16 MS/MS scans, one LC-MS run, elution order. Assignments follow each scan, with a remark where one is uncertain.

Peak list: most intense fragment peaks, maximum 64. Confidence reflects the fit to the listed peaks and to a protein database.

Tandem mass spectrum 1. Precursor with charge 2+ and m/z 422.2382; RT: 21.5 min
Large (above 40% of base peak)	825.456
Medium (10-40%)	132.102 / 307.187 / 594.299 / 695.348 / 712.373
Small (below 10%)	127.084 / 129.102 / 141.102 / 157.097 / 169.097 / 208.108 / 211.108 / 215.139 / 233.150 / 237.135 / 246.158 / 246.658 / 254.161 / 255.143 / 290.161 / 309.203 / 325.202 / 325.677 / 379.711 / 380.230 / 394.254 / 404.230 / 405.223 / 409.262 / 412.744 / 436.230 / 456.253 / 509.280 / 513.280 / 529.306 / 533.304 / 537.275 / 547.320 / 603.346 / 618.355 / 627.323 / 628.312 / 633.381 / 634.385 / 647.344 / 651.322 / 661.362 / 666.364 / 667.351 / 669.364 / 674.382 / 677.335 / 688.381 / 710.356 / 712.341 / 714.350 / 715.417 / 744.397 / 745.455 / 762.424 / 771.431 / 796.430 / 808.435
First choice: QPARTGTL - 0.95
Mods: none
Calculated monoisotopic mass: 842.4610 Da
Mass error: +1.0 ppm
Cleavages seen: 5 of 7
Species: Homo sapiens
Order not shown by the fragments: R4-G6
Ions assigned: y(1) (132.102); y(2) (233.150); y(5) (547.320); y(6) (618.355); y(7) (715.417); b(7) (712.373); y(2)-H2O (215.139); y(5)-H2O (529.306); b(2)-H2O (208.108); b(4)-NH3 (436.230); b(5)-NH3 (537.275); b(6)-NH3 (594.299); b(7)-NH3 (695.348)

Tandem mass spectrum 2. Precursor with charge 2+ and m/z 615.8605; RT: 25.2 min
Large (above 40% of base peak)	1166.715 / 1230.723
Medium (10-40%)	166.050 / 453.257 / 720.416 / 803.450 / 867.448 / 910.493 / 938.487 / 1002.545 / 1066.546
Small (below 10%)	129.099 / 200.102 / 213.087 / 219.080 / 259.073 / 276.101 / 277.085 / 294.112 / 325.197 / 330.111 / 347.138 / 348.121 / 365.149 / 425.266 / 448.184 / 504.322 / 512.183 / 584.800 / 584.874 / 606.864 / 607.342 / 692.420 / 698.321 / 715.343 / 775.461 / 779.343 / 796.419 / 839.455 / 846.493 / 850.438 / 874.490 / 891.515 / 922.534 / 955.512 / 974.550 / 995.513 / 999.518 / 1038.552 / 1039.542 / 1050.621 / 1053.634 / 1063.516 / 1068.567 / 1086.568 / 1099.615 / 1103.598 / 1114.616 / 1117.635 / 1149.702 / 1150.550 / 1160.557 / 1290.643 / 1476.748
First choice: no confident match

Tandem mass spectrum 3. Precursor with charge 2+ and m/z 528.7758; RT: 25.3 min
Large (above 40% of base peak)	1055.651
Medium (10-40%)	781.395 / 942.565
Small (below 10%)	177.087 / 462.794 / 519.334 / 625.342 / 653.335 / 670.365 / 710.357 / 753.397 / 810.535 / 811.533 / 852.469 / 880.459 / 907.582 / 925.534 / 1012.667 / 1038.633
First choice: unidentified

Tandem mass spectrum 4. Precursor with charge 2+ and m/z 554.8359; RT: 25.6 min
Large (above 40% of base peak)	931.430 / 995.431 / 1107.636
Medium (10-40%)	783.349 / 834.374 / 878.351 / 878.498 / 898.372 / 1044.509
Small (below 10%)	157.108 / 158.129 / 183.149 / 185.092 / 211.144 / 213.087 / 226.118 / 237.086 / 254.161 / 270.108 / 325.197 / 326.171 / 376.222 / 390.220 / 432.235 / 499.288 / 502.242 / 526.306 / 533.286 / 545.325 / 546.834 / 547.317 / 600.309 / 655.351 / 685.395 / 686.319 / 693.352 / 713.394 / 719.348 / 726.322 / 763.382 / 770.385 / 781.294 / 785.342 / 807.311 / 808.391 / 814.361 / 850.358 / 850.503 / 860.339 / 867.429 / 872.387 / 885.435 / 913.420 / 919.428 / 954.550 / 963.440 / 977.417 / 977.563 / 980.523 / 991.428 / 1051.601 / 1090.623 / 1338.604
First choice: RPKPHYVVI - 0.30
Ions assigned: b(2) (254.161); b(6)(2+) (390.220); b(7) (878.498); b(8) (977.563); a(7) (850.503)

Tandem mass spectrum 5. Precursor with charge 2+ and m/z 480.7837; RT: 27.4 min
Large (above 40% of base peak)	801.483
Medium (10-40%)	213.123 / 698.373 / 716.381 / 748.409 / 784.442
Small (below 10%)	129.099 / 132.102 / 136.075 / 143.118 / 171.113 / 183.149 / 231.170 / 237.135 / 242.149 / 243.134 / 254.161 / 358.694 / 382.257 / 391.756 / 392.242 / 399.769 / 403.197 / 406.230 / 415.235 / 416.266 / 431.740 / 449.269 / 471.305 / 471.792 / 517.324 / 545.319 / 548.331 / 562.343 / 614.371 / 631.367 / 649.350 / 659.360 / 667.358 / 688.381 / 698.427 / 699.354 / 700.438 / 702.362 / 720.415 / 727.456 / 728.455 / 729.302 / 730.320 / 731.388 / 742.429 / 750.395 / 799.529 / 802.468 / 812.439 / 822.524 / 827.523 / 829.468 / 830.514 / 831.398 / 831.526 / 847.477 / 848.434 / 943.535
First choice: RPKYNGIL - 0.95
Mods: none
Calculated monoisotopic mass: 959.5553 Da
Mass error: -2.5 ppm
Cleavages seen: 6 of 7
Species: Homo sapiens
Order not shown by the fragments: R1-P2
Ions assigned: y(1) (132.102); b(2) (254.161); b(3) (382.257); b(4) (545.319); b(5) (659.360); b(6) (716.381); b(6)(2+) (358.694); b(7) (829.468); b(7)(2+) (415.235); b(2)-NH3 (237.135); b(6)-H2O (698.373); b(6)-NH3 (699.354); b(7)-NH3 (812.439); b(7)-H2O(2+) (406.230); a(4) (517.324); a(5) (631.367); immonium Y (136.075)

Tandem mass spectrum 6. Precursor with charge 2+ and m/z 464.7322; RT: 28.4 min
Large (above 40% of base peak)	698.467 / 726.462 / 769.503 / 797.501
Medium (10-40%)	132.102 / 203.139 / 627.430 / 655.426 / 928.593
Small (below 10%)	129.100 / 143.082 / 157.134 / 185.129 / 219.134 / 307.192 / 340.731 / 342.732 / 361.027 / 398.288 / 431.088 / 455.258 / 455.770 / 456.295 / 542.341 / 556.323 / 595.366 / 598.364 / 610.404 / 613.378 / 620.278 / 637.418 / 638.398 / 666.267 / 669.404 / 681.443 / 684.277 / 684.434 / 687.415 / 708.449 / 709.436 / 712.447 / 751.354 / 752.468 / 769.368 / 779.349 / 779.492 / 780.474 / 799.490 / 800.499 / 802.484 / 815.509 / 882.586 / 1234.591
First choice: SPM(ox)HGGTLL - 0.40
Ions assigned: y(1) (132.102); b(7) (684.277); b(7)-CH4SO (620.278); b(7)-H2O (666.267); b(8)-H2O (779.349)

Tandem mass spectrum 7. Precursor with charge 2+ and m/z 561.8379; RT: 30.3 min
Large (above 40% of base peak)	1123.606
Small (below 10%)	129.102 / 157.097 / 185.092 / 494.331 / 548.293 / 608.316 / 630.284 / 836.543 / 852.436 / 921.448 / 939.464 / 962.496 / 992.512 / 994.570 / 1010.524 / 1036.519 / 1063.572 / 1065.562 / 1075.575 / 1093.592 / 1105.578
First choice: no reliable match

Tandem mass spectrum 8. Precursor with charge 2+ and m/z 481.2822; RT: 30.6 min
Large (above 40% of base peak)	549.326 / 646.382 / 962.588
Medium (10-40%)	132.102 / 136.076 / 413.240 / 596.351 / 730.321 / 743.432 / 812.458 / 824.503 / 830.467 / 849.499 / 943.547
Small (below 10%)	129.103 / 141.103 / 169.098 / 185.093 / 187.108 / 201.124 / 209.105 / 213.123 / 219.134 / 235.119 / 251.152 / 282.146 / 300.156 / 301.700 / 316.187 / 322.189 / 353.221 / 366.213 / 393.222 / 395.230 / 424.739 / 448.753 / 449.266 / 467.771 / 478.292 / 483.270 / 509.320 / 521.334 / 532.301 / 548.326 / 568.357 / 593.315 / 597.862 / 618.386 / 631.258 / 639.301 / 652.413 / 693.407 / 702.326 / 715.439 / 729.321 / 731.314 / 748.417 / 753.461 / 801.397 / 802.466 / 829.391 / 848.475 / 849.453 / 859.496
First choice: HARLAPPSL - 0.98
Mods: none
Calculated monoisotopic mass: 960.5505 Da
Mass error: -0.7 ppm
Cleavages seen: 7 of 8
Species: Homo sapiens
Order not shown by the fragments: R3-L4
Ions assigned: y(1) (132.102); y(2) (219.134); y(3) (316.187); y(4) (413.240); y(7) (753.461); y(8) (824.503); b(2) (209.105); b(4) (478.292); b(5) (549.326); b(6) (646.382); b(7) (743.432); b(8) (830.467); y(2)-H2O (201.124); y(4)-H2O (395.230); b(5)-NH3 (532.301); b(8)-H2O (812.458); a(5) (521.334); a(6) (618.386); a(7) (715.439); a(8) (802.466); int. AP-CO (141.103); int. AP (169.098); int. PS (185.093); int. PPS (282.146)

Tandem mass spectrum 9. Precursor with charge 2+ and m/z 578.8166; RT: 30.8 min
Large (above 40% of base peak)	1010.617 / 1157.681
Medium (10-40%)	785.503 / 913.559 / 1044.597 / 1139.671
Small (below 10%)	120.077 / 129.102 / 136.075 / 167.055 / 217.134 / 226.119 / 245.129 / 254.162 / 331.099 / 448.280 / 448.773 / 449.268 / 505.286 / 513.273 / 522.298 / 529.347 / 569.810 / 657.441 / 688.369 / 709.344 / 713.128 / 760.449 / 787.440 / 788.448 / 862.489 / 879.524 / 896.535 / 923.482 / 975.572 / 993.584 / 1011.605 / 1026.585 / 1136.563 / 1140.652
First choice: none found

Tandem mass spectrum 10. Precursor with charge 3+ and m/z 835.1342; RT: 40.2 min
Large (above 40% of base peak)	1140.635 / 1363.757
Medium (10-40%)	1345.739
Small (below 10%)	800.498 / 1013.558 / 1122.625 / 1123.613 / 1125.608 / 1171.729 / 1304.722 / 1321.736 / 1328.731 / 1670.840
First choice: unidentified

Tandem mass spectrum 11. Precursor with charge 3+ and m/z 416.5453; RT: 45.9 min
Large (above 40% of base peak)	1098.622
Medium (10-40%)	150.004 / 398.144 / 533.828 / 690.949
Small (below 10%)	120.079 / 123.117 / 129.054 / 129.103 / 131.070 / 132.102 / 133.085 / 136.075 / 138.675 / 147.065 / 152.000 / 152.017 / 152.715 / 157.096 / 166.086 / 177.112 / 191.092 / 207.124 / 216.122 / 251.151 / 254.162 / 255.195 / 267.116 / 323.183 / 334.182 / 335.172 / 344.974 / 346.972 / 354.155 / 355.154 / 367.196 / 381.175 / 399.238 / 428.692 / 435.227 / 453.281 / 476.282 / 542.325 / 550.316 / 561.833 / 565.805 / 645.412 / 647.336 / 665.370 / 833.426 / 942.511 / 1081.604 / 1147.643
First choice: unassigned

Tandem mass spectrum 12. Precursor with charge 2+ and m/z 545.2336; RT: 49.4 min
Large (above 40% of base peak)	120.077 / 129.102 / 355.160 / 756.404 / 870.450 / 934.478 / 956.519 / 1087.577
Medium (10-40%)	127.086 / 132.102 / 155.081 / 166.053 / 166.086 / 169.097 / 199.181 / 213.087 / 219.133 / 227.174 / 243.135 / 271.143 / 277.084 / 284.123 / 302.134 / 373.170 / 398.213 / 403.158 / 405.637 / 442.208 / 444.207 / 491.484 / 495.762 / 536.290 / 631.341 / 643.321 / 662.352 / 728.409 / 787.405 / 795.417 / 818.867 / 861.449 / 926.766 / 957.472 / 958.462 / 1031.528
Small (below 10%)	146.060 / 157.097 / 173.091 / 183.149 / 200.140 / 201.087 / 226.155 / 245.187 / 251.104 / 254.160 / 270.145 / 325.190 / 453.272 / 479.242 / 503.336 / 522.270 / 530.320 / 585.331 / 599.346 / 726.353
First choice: no reliable match

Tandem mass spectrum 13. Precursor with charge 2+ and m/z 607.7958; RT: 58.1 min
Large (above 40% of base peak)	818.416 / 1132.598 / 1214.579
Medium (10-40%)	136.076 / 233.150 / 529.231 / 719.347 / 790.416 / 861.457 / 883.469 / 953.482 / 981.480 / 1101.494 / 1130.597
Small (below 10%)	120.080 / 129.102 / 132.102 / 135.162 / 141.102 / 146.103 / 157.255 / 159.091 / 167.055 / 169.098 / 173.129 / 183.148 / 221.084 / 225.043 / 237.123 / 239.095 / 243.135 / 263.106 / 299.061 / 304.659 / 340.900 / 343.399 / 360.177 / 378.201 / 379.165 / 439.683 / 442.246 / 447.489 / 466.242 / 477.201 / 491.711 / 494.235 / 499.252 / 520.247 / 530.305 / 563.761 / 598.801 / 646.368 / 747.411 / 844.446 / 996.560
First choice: unknown

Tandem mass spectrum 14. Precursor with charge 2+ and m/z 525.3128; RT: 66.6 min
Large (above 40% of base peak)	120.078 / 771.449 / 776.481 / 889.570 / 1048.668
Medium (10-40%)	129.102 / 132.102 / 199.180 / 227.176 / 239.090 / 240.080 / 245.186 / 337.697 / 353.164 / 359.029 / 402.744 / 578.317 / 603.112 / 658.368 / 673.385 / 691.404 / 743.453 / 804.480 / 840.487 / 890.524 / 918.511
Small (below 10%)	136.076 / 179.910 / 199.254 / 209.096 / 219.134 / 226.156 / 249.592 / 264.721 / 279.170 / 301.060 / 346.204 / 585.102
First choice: no peptide assigned

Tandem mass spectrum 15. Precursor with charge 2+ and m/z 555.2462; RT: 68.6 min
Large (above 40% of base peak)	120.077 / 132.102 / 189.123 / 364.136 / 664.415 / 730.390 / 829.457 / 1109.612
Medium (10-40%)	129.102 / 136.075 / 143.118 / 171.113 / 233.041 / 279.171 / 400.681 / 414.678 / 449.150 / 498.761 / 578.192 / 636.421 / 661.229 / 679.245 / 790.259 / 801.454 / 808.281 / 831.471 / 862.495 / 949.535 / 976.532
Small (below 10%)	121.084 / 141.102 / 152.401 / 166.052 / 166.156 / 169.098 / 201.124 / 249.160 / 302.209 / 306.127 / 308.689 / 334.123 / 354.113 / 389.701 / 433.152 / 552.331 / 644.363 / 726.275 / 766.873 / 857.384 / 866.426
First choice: M(ox)WDETELGL - 0.98
Mods: oxidation on M1
Calculated monoisotopic mass: 1108.4747 Da
Mass error: +2.9 ppm
Cleavages seen: 7 of 8
Species: Homo sapiens
Order not shown by the fragments: M1-W2
Ions assigned: y(1) (132.102); y(2) (189.123); y(3) (302.209); b(2) (334.123); b(3) (449.150); b(4) (578.192); b(5) (679.245); b(6) (808.281); y(2)-H2O (171.113); b(5)-H2O (661.229); b(6)-H2O (790.259); a(2) (306.127)

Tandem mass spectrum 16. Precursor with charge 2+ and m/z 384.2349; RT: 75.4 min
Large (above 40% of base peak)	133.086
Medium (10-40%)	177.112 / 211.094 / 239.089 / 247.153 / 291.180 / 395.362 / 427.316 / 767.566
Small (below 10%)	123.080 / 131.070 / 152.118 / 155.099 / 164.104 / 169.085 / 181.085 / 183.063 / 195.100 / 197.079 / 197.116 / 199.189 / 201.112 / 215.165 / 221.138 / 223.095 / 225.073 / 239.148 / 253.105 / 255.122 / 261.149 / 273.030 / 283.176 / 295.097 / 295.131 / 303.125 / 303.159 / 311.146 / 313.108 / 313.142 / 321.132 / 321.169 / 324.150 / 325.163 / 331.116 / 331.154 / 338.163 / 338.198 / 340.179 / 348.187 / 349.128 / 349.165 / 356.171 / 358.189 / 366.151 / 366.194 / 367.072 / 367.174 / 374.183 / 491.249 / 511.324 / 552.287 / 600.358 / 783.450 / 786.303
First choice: no peptide assigned

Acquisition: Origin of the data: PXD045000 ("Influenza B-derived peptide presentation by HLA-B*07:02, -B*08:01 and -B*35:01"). Sample: Homo sapiens. Recorded for this sample: strain: C1R.B*07:02; material: B-lymphoblastoid cells; genotype: transfected with HLA-B*07:02; treatment: uninfected; extract: HLA class I peptides immunopurified with W6/32 antibody; fraction: pool 6. The experiment did not involve protease digestion of the sample. Measured on Q Exactive.